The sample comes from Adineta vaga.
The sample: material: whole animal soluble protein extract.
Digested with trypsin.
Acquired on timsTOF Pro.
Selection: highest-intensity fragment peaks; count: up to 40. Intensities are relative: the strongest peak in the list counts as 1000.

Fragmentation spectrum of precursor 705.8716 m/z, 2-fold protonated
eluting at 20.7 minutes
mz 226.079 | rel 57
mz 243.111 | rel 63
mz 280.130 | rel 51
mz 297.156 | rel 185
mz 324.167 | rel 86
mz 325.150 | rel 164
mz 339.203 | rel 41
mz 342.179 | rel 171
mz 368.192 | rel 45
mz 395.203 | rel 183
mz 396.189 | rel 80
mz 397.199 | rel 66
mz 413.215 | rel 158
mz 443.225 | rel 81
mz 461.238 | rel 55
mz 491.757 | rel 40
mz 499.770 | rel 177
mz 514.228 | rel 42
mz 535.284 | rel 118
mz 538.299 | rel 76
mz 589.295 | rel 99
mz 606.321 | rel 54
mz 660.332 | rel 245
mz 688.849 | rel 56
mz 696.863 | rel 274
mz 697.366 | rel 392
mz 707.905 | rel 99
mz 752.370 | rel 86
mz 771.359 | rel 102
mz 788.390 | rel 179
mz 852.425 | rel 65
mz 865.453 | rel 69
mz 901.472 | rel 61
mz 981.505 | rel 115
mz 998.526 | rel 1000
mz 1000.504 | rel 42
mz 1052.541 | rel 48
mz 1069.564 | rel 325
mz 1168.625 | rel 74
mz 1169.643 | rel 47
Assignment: QNVAPLQAQENAK
Match confidence: 99%
Chemical formula: C59H99N19O21
Calculated mass: 1409.7263 Da
Precursor mass error: +1.7 ppm
Bond coverage: 8 of 12
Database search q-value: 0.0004
Interpreted peaks: 998.53: y9, 697.37: precursor-NH3++, 1069.56: y10, 696.86: precursor-H2O++, 660.33: y6, 395.20: b4-H2O, 788.39: y7, 499.77: y9++, 342.18: b3, 325.15: b3-NH3, 413.22: b4, 535.28: y10++, 981.51: y9-NH3, 771.36: y7-NH3, 589.30: y5, 324.17: b3-H2O, 443.23: y4-H2O, 396.19: b4-NH3, 538.30: PLQAQ internal, 1168.63: y11, 243.11: b2, 901.47: y8, 226.08: b2-NH3, 461.24: y4, 606.32: b6-NH3, 1052.54: y10-NH3, 339.20: PLQ internal